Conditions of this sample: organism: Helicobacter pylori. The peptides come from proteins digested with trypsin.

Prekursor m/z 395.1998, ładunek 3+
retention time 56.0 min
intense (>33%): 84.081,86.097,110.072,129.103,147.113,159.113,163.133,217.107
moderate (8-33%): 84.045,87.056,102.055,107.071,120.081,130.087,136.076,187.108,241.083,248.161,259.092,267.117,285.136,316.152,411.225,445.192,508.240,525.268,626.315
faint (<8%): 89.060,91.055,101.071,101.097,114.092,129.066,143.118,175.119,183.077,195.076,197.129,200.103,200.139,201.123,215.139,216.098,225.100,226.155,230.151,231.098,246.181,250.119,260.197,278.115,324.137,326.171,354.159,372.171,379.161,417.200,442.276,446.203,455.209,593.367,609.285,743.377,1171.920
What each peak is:
84.045 imm. E-18
84.081 imm. K-17
86.097 imm. L/I
87.056 imm. N
102.055 imm. E
129.103 y1-18
130.087 y1-17
136.076 imm. Y
147.113 y1
159.113 a2
187.108 b2
197.129 int. IT-18
215.139 int. IT
216.098 int. TN
230.151 y2-18
231.098 int. EE-28
241.083 int. EE-18
248.161 y2
250.119 int. NY-28
259.092 int. EE
278.115 int. NY
316.152 b3
379.161 int. TNY
411.225 y3
417.200 a4
445.192 b4
508.240 y4-17
525.268 y4
609.285 y5-17
626.315 y5
Plausible peptides:
* SVEEITNYTK (secure, 99%)
Matched intensity: 69% | Backbone bonds with an ion: 8 of 9 | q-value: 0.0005